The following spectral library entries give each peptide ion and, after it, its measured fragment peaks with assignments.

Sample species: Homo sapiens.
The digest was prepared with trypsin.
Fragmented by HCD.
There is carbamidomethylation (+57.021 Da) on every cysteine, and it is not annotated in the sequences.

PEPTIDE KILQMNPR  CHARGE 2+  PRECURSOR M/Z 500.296
110.368(3),115.079(3),
123.452(3),128.548(2),
129.103(58),148.840(3),
152.196(3),175.844(3),
197.166(18),213.748(4),
242.187(4) = b2,272.174(6) = y2,
452.690(5),452.815(6),
492.287(8),517.259(8) = y4,
645.319(22) = y5,739.239(6),
758.403(100) = y6,809.985(6),
871.485(34) = y7
Reliability: very high